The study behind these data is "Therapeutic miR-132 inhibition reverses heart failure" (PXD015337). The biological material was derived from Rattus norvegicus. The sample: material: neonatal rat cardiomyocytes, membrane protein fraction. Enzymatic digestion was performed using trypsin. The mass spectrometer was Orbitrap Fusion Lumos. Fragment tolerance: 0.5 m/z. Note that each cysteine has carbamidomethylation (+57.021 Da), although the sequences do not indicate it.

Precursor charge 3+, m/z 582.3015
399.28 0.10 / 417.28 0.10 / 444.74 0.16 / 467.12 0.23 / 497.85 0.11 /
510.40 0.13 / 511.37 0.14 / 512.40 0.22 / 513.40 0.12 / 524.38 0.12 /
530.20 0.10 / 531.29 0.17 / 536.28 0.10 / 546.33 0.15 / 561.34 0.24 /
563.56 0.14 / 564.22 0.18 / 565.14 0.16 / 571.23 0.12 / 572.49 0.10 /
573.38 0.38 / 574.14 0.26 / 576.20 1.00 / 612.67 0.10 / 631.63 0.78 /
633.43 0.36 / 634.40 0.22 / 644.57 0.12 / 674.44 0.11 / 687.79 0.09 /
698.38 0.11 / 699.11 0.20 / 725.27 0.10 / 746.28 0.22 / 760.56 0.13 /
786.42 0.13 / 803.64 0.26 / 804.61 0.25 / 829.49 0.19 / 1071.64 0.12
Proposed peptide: VRPSEEMIELEKER 90%
Molecular formula: C73H125N21O26S
Explained intensity: 27%
Bonds covered: 5 of 13
Measured neutral mass: 1743.883 Da
Order not fixed by the main ion series: V1-E6, E11-R14
Assignments: {"b9++": 536.28, "y4+": 561.34, "precursor-H2O+++": 576.20, "y5+": 674.44, "b6+": 698.38, "y6+": 803.64, "b7+": 829.49, "b9+": 1071.64}